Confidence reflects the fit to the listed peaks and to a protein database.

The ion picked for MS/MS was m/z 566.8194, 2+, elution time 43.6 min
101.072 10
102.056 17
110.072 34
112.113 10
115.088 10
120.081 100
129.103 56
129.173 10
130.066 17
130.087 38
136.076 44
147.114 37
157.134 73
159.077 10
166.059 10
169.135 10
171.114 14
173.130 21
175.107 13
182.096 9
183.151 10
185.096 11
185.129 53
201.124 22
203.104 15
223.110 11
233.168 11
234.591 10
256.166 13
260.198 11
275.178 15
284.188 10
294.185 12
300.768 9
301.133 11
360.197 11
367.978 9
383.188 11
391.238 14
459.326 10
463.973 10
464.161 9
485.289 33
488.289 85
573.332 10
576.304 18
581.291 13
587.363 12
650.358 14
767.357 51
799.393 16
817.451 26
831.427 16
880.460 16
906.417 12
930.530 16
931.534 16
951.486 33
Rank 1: TTLTEVPPFK
Estimated probability: 99%
Modifications: none | Error: +5.9 ppm | Explained intensity: 38% | Protein match: Folylpolyglutamate synthase (MET7, Q08645) | Protein positions: 310-319
Annotated peaks: 102.056 [immonium E], 120.081 [immonium F], 129.103 [y1-H2O], 130.087 [y1-NH3], 147.114 [y1], 175.107 [a2], 185.096 [b2-H2O], 203.104 [b2], 294.185 [y2], 391.238 [y3], 488.289 [y4], 587.363 [y5], 817.451 [y7], 930.530 [y8], 931.534 [y8+i]

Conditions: The sample under study is from Saccharomyces cerevisiae. The sample: material: mitochondria; genotype: wild type; method: Orbitrap Exploris 480, DDA positive mode. Digestion protease: trypsin. Ion dissociation was performed by HCD.